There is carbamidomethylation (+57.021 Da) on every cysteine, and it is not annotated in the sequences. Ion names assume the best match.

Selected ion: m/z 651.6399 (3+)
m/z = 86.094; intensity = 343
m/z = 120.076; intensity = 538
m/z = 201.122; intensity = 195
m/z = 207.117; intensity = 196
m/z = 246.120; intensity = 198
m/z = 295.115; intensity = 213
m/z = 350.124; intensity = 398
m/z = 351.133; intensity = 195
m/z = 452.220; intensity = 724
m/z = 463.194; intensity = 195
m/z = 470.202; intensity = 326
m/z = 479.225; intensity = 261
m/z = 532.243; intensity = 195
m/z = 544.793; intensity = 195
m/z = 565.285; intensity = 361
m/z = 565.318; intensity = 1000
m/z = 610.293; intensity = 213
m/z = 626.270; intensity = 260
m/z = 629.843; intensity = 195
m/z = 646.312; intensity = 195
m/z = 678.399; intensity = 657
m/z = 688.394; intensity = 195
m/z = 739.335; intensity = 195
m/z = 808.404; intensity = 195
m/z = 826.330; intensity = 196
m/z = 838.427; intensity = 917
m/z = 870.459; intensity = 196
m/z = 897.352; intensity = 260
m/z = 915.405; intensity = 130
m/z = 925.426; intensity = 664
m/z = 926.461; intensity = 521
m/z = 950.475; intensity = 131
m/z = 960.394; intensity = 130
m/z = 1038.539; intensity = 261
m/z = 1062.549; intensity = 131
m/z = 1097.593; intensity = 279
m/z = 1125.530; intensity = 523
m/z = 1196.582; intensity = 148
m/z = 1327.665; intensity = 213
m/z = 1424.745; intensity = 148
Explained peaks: 452.220 (y3 +NYR); 565.318 (y4 +L); 678.399 (y5 +L); 838.427 (y6 +C); 1038.539 (y8 +LS); 1327.665 (y11 +MAS); 626.270 (b5); 915.405 (b8 +MAS); 207.117 (a2); 86.094 (L/I immonium)
Proposed sequence: FSDLYMASLSCLLNYR, probability 90%
Modifications: only the fixed ones; Formula: C87H133N21O26S2; Calculated mass: 1951.9172 Da; Share of listed intensity explained: 38%; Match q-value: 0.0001; Protein: 5'-nucleotidase domain-containing protein 2 (NT5DC2, Q9H857); Observed mass: 1951.898 Da; Stretches of unproven order: F1-Y5, M6-S8, L9-S10, N14-R16

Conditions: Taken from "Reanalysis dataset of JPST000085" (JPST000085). organism=Homo sapiens. Sample details: strain: 585A1 induced pluripotent stem cell line; material: cells. Peptides were produced with trypsin as the protease. Spectra from TripleTOF 5600.